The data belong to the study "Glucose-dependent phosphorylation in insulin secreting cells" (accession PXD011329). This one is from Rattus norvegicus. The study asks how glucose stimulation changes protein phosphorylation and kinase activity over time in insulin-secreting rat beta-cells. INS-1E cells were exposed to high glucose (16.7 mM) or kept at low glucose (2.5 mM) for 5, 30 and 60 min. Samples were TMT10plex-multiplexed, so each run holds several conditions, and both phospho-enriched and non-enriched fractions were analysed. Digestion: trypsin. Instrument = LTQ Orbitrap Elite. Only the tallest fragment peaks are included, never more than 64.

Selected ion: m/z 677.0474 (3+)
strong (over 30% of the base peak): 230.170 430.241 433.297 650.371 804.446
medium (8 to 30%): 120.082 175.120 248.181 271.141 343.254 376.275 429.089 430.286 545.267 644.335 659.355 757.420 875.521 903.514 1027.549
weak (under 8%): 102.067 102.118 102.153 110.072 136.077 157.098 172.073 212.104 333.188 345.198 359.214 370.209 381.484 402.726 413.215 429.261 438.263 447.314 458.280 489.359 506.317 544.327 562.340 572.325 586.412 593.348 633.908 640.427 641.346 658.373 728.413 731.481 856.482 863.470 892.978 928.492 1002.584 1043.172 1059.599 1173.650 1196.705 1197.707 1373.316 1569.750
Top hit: (+229.16)-LYSGPGVVGNVLVDPSAR (prob. 99%)
Calculated monoisotopic mass: 2028.1207 Da
Share of listed intensity explained: 61%
Cleavages seen: 15 of 17
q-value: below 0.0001
From protein: Mannose-1-phosphate guanylyltransferase catalytic subunit beta (Gmppb, A6I329)
Location: 244-261
Taxon: Rattus norvegicus
Assignments: 175.12 [y1 +R] | 333.19 [y3 +SA] | 430.24 [y4 +P] | 545.27 [y5 +D] | 644.34 [y6 +V] | 757.42 [y7 +L] | 856.48 [y8 +V] | 1027.55 [y10 +GN] | 343.25 [b1 +(+229.16)-L] | 506.32 [b2 +Y] | 593.35 [b3 +S] | 650.37 [b4 +G] | 804.45 [b6 +PG] | 903.51 [b7 +V] | 1002.58 [b8 +V] | 1059.60 [b9 +G] | 1173.65 [b10 +N] | 413.22 [y4-17] | 370.21 [y7-18^2+] | 875.52 [a7] | 157.10 [int GV] | 172.07 [int GN] | 212.10 [int GPG] | 271.14 [int VGN] | 136.08 [Y immonium] | 230.17 [intact tag]